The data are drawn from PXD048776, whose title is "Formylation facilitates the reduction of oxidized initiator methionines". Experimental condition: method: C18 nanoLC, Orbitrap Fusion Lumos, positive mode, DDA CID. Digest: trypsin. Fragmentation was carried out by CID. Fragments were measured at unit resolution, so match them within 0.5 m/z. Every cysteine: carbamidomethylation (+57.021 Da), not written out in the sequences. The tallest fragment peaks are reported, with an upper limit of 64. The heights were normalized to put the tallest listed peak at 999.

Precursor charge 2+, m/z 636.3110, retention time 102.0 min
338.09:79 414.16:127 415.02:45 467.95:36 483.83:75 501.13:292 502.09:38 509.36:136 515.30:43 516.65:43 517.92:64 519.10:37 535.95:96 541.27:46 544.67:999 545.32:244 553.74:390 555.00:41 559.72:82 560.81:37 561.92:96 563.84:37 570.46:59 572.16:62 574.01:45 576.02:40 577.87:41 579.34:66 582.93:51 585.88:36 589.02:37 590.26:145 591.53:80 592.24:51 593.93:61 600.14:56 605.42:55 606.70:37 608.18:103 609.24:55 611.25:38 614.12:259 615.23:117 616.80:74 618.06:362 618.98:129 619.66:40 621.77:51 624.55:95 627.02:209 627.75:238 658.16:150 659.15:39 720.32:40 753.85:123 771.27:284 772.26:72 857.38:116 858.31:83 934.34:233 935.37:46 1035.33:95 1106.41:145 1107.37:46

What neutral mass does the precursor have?
Mass (neutral) 1270.607 Da, computed as (m/z − 1.00728) × 2.

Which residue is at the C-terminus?
That is phenylalanine (F).

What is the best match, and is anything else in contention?
- QDVTDVLYTAF, probability 99%

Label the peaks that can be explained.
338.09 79 y3
414.16 127 ?
415.02 45 ?
467.95 36 ?
483.83 75 ?
501.13 292 y4
502.09 38 y4+i
509.36 136 ?
515.30 43 ?
516.65 43 ?
517.92 64 ?
519.10 37 ?
535.95 96 ?
541.27 46 ?
544.67 999 ?
545.32 244 ?
553.74 390 ?
555.00 41 ?
559.72 82 ?
560.81 37 ?
561.92 96 ?
563.84 37 ?
570.46 59 ?
572.16 62 ?
574.01 45 ?
576.02 40 ?
577.87 41 ?
579.34 66 ?
582.93 51 ?
585.88 36 ?
589.02 37 ?
590.26 145 ?
591.53 80 ?
592.24 51 ?
593.93 61 ?
600.14 56 ?
605.42 55 ?
606.70 37 ?
608.18 103 ?
609.24 55 ?
611.25 38 ?
614.12 259 y5
615.23 117 y5+i
616.80 74 ?
618.06 362 ?
618.98 129 ?
619.66 40 ?
621.77 51 ?
624.55 95 ?
627.02 209 p-H2O^2
627.75 238 ?
658.16 150 b6
659.15 39 b6+i
720.32 40 ?
753.85 123 ?
771.27 284 b7
772.26 72 b7+i
857.38 116 ?
858.31 83 ?
934.34 233 b8
935.37 46 b8+i
1035.33 95 b9
1106.41 145 b10
1107.37 46 b10+i

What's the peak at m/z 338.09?
Assignment for m/z 338.09: y3, i.e. the last 3 residues (TAF), charge 1+.

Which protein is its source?
Flagellar protein FliL (fliL, P0ABY0), residues 141 to 151.

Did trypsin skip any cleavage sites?
Missed sites: 0.

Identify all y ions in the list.
y3, y4 and y5.